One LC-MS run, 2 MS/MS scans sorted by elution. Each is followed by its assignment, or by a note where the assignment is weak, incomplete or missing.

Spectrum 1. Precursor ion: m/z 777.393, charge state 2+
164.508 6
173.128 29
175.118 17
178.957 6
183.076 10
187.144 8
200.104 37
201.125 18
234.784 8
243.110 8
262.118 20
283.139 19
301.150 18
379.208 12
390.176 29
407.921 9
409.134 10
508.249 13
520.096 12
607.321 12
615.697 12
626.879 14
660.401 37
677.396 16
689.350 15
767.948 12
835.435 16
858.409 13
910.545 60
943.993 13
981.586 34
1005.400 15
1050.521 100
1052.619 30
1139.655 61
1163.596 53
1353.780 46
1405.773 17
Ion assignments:
175.118 y1
262.118 b2
379.208 y3
390.176 b3
508.249 y4
607.321 y5
835.435 y7
1050.521 y10
1163.596 y11
Candidates, best first:
#1 FNQLGGTLDVEGFR selected as M+1 (almost certain, 99%)
Modified residues: none; Matched intensity: 31%

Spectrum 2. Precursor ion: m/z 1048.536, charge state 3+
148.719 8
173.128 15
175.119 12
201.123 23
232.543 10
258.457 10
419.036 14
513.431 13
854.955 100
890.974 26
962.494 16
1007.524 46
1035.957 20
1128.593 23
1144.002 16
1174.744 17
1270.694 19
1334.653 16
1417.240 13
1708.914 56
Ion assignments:
173.128 a2
175.119 y1
201.123 b2
854.955 y14^2+
1007.524 y17^2+
1128.593 y19^2+
1270.694 y10
1708.914 y14
Candidates, best first:
#1 SLLGNQGSMELAYAPQNVVLNHLYIENR (about even, 60%)
#2 another sequence or form (about even, 40%)

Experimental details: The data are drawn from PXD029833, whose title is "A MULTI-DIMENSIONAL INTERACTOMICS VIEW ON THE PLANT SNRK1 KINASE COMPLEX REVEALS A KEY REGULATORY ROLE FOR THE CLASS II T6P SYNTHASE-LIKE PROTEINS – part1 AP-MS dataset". Organism: Arabidopsis thaliana. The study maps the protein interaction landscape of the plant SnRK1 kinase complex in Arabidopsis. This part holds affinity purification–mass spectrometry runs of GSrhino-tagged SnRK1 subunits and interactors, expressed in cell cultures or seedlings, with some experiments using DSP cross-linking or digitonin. Digestion protease: trypsin.